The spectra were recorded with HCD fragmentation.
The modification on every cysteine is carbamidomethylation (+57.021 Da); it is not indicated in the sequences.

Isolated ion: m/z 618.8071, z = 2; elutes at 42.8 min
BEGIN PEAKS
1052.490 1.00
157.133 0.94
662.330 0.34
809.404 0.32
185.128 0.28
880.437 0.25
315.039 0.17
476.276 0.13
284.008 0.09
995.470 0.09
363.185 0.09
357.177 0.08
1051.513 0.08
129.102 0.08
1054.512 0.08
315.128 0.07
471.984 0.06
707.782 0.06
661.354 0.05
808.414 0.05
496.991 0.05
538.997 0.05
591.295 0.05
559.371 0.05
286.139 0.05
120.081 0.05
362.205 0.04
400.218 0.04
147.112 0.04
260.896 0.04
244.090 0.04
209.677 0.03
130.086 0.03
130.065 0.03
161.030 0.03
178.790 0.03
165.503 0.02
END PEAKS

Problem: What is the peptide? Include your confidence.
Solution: ALGDAFADLSQ(deam)K
Confidence in the match: very high

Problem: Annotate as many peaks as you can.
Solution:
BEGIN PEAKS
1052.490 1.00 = y(10)+
157.133 0.94 = a(2)+
662.330 0.34 = y(6)+
809.404 0.32 = y(7)+
185.128 0.28 = b(2)+
880.437 0.25 = y(8)+
315.039 0.17 = ?
476.276 0.13 = y(4)+
284.008 0.09 = ?
995.470 0.09 = y(9)+
363.185 0.09 = y(3)+
357.177 0.08 = b(4)+
1051.513 0.08 = ?
129.102 0.08 = y(1)-H2O+
1054.512 0.08 = ?
315.128 0.07 = ?
471.984 0.06 = ?
707.782 0.06 = ?
661.354 0.05 = ?
808.414 0.05 = ?
496.991 0.05 = ?
538.997 0.05 = ?
591.295 0.05 = y(5)+
559.371 0.05 = ?
286.139 0.05 = int(LGD)
120.081 0.05 = immonium F
362.205 0.04 = ?
400.218 0.04 = ?
147.112 0.04 = y(1)+
260.896 0.04 = ?
244.090 0.04 = int(GDA)
209.677 0.03 = ?
130.086 0.03 = y(1)-NH3+
130.065 0.03 = ?
161.030 0.03 = ?
178.790 0.03 = ?
165.503 0.02 = ?
END PEAKS

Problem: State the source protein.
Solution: Arfaptin-2 (ARFIP2, P53365), residues 163 to 174.

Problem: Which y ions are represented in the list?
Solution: y1, y3, y4, y5, y6, y7, y8, y9 and y10.